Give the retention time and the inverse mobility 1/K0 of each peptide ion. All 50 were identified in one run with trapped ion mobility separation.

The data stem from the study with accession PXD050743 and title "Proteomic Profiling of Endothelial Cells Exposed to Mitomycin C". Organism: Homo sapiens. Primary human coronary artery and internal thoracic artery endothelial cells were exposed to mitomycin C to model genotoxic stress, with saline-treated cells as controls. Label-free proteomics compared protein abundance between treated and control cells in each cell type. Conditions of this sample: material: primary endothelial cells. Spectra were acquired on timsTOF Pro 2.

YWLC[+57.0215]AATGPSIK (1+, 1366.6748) RT 35.9 min; 1/K0 = 1.552
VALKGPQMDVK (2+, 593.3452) RT 17.6 min; 1/K0 = 0.967
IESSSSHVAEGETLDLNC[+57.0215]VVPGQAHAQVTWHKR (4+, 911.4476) RT 31.4 min; 1/K0 = 1.056
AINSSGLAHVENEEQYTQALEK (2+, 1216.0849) RT 30.4 min; 1/K0 = 1.298
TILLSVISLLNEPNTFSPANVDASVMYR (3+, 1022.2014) RT 63.8 min; 1/K0 = 1.074
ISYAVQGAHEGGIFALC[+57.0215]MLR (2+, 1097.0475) RT 52.7 min; 1/K0 = 1.296
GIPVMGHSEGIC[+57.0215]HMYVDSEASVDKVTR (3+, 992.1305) RT 33.6 min; 1/K0 = 1.090
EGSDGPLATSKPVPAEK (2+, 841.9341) RT 14.1 min; 1/K0 = 1.065
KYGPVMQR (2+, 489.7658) RT 9.1 min; 1/K0 = 0.836
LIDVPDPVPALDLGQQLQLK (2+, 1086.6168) RT 60.6 min; 1/K0 = 1.268
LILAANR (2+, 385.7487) RT 15.9 min; 1/K0 = 0.768
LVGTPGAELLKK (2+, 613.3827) RT 23.9 min; 1/K0 = 0.963
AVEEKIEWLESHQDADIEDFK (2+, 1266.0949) RT 39.9 min; 1/K0 = 1.339
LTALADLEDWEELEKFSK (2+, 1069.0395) RT 56.8 min; 1/K0 = 1.294
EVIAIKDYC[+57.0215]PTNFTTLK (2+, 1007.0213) RT 41.7 min; 1/K0 = 1.212
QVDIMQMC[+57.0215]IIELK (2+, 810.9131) RT 55.7 min; 1/K0 = 1.102
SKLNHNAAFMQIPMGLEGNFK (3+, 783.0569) RT 46.0 min; 1/K0 = 0.934
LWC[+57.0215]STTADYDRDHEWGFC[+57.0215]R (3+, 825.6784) RT 32.5 min; 1/K0 = 1.014
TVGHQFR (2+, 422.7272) RT 6.8 min; 1/K0 = 0.790
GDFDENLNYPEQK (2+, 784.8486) RT 22.6 min; 1/K0 = 1.039
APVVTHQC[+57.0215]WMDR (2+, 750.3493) RT 18.6 min; 1/K0 = 1.031
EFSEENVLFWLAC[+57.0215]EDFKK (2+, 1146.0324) RT 60.4 min; 1/K0 = 1.344
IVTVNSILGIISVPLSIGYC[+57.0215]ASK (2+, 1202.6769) RT 64.1 min; 1/K0 = 1.343
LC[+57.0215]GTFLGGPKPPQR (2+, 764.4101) RT 22.8 min; 1/K0 = 1.078
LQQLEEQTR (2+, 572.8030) RT 10.7 min; 1/K0 = 0.875
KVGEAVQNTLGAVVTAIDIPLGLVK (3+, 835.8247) RT 63.0 min; 1/K0 = 1.133
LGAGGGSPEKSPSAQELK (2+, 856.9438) RT 11.8 min; 1/K0 = 1.109
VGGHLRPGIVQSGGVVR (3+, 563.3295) RT 16.7 min; 1/K0 = 0.865
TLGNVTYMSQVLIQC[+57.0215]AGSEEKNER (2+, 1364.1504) RT 48.6 min; 1/K0 = 1.429
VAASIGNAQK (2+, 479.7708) RT 8.6 min; 1/K0 = 0.815
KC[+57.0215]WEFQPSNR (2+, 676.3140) RT 16.1 min; 1/K0 = 0.966
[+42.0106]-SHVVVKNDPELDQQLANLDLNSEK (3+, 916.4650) RT 41.5 min; 1/K0 = 1.154
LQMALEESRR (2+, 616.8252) RT 15.9 min; 1/K0 = 0.957
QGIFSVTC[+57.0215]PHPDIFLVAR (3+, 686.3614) RT 53.9 min; 1/K0 = 0.995
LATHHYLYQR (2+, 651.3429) RT 9.9 min; 1/K0 = 0.974
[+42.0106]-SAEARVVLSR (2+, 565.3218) RT 56.9 min; 1/K0 = 0.894
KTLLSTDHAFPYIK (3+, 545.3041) RT 33.1 min; 1/K0 = 0.888
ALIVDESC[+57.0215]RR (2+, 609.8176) RT 12.9 min; 1/K0 = 0.940
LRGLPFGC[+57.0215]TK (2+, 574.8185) RT 24.3 min; 1/K0 = 0.905
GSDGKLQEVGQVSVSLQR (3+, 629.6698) RT 26.6 min; 1/K0 = 0.927
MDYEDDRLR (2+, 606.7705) RT 12.6 min; 1/K0 = 0.944
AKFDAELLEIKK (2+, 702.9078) RT 28.7 min; 1/K0 = 1.036
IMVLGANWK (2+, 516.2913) RT 39.1 min; 1/K0 = 0.843
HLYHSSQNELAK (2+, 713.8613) RT 7.5 min; 1/K0 = 1.004
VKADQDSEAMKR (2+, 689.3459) RT 6.0 min; 1/K0 = 0.982
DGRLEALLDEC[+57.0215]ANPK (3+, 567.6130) RT 33.6 min; 1/K0 = 0.812
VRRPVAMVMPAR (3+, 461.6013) RT 16.1 min; 1/K0 = 0.856
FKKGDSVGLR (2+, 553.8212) RT 8.3 min; 1/K0 = 0.934
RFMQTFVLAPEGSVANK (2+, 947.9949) RT 38.6 min; 1/K0 = 1.152
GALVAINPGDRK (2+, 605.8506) RT 17.6 min; 1/K0 = 0.971